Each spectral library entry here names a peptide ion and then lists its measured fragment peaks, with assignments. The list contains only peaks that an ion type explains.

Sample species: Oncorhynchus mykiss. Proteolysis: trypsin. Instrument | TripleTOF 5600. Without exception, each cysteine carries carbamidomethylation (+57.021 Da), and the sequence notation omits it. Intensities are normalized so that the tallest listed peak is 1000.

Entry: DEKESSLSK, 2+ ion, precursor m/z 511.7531
650.335: 1000 y(6)+
778.433: 655 y(7)+
454.245: 320 y(8)++
389.716: 265 y(7)++
445.239: 262 y(8)-H2O++
521.295: 231 y(5)+
234.144: 212 y(2)+
632.332: 212 y(6)-H2O+
502.745: 177 p-H2O++
217.081: 159 a(2)+
347.228: 159 y(3)+
216.135: 142 y(2)-H2O+
484.208: 106 b(4)-H2O+
502.221: 88 b(4)+
589.239: 88 b(5)+
760.410: 88 y(7)-H2O+
876.395: 57 b(8)+
676.267: 55 b(6)+
355.168: 53 b(3)-H2O+
771.360: 53 b(7)-H2O+
858.392: 35 b(8)-H2O+
Chance of being right: 0.99

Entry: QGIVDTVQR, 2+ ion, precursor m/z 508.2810
717.385: 1000 y(6)+
618.318: 832 y(5)+
503.293: 475 y(4)+
830.469: 278 y(7)+
299.172: 220 b(3)+
887.490: 167 y(8)+
282.148: 137 b(3)-NH3+
286.152: 109 y(2)-NH3+
402.242: 109 y(3)+
444.251: 82 y(8)++
601.298: 82 y(5)-NH3+
Chance of being right: 0.99

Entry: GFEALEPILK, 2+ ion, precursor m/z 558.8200
470.337: 1000 y(4)+
783.490: 941 y(7)+
912.534: 570 y(8)+
205.099: 535 b(2)+
599.373: 470 y(5)+
712.463: 470 y(6)+
581.367: 199 y(5)-H2O+
260.202: 169 y(2)+
324.228: 168 int PIL
314.173: 133 int EAL
334.140: 100 b(3)+
411.228: 100 int ALEP
Chance of being right: 0.99

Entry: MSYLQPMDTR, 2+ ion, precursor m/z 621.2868
619.287: 1000 y(5)+
276.166: 497 y(2)+
747.334: 459 y(6)+
860.443: 344 y(7)+
730.313: 306 y(6)-NH3+
364.132: 154 b(3)-H2O+
1110.534: 152 y(9)+
612.773: 150 p-NH3++
1023.495: 113 y(8)+
Chance of being right: 0.99

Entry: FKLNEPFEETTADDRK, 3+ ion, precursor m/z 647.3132
832.888: 1000 y(14)++
705.348: 839 y(6)+
604.305: 827 y(5)+
935.456: 795 y(8)+
1308.605: 692 y(11)+
1064.492: 560 y(9)+
418.238: 524 y(3)+
303.213: 519 y(2)+
806.390: 515 y(7)+
533.261: 434 y(4)+
632.330: 303 b(5)+
918.414: 301 y(8)-NH3+
371.242: 259 b(3)-H2O+
876.450: 259 b(7)+
788.396: 256 y(7)-H2O+
276.169: 248 b(2)+
615.321: 214 b(5)-NH3+
1046.490: 173 y(9)-H2O+
1646.745: 173 y(14)-H2O+
389.251: 171 b(3)+
641.303: 171 p-H2O+++
1134.550: 171 b(9)+
710.328: 141 y(12)-H2O++
245.129: 130 int PF
888.432: 88 b(15)-H2O++
1290.592: 88 y(11)-H2O+
1437.647: 85 y(12)+
Chance of being right: 0.90